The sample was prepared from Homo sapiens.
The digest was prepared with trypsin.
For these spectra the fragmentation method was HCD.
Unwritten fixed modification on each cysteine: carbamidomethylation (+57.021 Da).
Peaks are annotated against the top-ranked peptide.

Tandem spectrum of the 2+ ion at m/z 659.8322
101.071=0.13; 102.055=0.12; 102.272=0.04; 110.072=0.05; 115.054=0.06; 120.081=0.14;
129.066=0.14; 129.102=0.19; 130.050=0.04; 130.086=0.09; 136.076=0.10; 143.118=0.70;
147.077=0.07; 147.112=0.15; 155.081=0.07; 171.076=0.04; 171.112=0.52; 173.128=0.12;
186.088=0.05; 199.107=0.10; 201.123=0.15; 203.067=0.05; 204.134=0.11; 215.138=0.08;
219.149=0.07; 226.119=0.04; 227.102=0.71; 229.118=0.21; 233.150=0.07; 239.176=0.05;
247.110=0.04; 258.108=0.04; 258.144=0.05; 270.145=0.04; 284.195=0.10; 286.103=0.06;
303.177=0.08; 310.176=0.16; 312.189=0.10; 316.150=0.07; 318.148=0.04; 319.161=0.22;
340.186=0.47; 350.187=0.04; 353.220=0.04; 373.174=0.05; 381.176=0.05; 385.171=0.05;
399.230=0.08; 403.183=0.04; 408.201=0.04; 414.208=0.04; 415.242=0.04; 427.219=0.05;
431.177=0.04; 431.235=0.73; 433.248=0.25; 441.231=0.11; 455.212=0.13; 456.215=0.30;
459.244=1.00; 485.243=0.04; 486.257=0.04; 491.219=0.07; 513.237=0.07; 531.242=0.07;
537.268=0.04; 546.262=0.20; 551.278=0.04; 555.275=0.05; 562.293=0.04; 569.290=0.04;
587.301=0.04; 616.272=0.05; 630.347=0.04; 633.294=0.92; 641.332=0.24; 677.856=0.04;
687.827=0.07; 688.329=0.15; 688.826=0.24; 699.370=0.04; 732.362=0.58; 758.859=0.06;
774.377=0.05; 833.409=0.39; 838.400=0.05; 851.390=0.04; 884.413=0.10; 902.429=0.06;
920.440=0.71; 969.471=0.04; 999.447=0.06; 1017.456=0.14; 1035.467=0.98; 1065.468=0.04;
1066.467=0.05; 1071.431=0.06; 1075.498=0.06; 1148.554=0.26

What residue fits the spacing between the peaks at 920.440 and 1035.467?
Delta = 115.027; match: aspartate (D) (residue mass 115.027).

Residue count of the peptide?
The peptide is 12 residues long.

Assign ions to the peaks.
147.077,y1 +Q
303.177,y2 +R
431.235,y3 +Q
546.262,y4 +D
633.294,y5 +S
732.362,y6 +V
833.409,y7 +T
920.440,y8 +S
1035.467,y9 +D
1148.554,y10 +I
171.112,b2 +GI
284.195,b3 +I
486.257,b5 +DS
587.301,b6 +T
129.066,y1-H2O
130.050,y1-NH3
414.208,y3-NH3
616.272,y5-NH3
408.201,y7-H2O^2
902.429,y8-H2O
1017.456,y9-H2O
569.290,b6-H2O
143.118,a2
173.128,internal-TV-CO
201.123,internal-TV
203.067,internal-DS
229.118,internal-ID
316.150,internal-IDS
403.183,internal-DSTV
101.071,immonium Q

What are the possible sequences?
  GIIDSTVSDQRQ: secure, 99%

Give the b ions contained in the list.
b2, b3, b5 and b6.